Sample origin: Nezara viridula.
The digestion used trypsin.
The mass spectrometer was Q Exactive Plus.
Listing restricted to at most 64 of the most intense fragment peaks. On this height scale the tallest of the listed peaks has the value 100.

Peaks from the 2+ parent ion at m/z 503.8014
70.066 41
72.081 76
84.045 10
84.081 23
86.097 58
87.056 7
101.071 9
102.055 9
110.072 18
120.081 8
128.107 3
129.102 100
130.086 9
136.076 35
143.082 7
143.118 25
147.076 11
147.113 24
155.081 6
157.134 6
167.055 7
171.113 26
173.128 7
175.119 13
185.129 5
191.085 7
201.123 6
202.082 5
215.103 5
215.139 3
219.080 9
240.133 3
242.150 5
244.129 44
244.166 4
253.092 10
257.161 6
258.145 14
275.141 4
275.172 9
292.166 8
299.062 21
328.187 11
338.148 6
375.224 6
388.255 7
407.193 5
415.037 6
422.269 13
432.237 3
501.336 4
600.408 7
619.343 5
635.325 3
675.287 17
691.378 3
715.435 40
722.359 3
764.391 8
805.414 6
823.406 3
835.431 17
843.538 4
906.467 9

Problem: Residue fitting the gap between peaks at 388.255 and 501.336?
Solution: The two peaks differ by 113.081; this matches leucine or isoleucine (L/I), residue mass 113.084.

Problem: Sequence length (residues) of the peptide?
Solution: It has 8 residues.

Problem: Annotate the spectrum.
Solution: {"147.113": "y1", "275.172": "y2", "388.255": "y3", "501.336": "y4", "600.408": "y5", "715.435": "y6", "843.538": "y7", "422.269": "y7^2", "292.166": "b2", "407.193": "b3", "619.343": "b5", "129.102": "y1-H2O", "130.086": "y1-NH3", "257.161": "y2-H2O", "258.145": "y2-NH3", "275.141": "b2-NH3", "328.187": "internal DVL", "72.081": "immonium V", "84.045": "immonium Q-NH3", "84.081": "immonium K-NH3", "86.097": "immonium L/I", "101.071": "immonium Q", "136.076": "immonium Y"}

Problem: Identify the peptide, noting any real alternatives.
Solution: YKDVLIQK [99%]
Probably co-isolated: VAANQFVEK (2+), giving b2 171.113, b3 242.150, y3 375.224, y6 764.391, y7 835.431, y8 906.467